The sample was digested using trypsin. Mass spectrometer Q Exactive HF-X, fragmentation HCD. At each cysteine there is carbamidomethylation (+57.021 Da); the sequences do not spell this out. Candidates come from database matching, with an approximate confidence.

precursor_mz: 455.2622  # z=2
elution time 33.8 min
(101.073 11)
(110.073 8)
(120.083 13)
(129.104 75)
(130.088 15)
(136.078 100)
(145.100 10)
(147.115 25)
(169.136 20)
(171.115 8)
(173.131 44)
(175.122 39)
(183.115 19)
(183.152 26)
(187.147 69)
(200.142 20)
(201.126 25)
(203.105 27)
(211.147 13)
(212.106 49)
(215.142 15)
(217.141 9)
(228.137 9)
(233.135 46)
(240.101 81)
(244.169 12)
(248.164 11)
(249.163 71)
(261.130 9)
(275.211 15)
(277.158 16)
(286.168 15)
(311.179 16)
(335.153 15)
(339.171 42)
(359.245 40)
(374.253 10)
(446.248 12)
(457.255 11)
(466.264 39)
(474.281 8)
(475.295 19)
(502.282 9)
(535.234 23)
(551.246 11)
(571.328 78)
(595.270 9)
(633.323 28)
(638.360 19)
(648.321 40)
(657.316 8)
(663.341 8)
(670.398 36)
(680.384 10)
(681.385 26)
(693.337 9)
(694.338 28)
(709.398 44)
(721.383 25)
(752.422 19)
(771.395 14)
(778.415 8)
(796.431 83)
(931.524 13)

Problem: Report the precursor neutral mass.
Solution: Mass (neutral) 908.510 Da, computed as (m/z − 1.00728) × 2.

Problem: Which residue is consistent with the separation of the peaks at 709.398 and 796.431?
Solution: Observed 87.033, residue mass 87.032, matched to serine (S).

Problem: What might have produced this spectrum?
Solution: {"ISAYTNLK": "very high, 99%"}

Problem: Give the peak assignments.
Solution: imm Y = 136.078, y7 = 796.431, y1-18 = 129.104, y6 = 709.398, a2 = 173.131, y1 = 147.115, b2 = 201.126, y5 = 638.360, b2-18 = 183.115, y4 = 475.295, y1-17 = 130.088, a3 = 244.169, y7-18 = 778.415

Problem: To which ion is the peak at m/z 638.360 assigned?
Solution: The ion y5 gives the peak at m/z 638.360; it corresponds to the last 5 residues (YTNLK), charge 1+.

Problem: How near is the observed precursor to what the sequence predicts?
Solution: The expected m/z is 455.2556, making the error +14.4 ppm.